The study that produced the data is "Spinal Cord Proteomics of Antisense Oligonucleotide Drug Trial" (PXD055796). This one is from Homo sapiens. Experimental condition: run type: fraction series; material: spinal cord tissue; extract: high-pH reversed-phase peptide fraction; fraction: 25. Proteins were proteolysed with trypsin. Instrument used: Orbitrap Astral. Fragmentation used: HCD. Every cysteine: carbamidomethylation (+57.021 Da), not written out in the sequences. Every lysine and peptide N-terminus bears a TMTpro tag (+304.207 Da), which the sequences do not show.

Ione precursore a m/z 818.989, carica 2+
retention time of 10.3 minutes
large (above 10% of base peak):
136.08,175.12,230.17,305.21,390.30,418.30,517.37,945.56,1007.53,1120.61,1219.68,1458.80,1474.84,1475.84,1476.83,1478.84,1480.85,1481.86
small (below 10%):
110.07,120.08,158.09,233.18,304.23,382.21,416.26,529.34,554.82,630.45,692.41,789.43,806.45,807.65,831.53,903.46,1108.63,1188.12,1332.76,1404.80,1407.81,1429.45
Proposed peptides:
- IVLSNNYLQIR - almost certain
Formula: C68[13C]7H126N18[15N]2O20
Calculated mass: 1635.9633 Da
Matched intensity: 45%
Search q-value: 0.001
From protein: Neural cell adhesion molecule 1 (NCAM1, P13591)
Protein positions: 167-177
Observed mass: 1635.963 Da
Fragment matches: 136.08 -> imm Y; 158.09 -> y1-NH3; 175.12 -> y1; 305.21 -> whole tag; 390.30 -> a1; 416.26 -> y3; 418.30 -> b1; 517.37 -> b2; 529.34 -> y4; 630.45 -> b3; 692.41 -> y5; 806.45 -> y6; 831.53 -> b5; 903.46 -> y7-NH3; 945.56 -> b6; 1007.53 -> y8; 1108.63 -> b7; 1120.61 -> y9; 1219.68 -> y10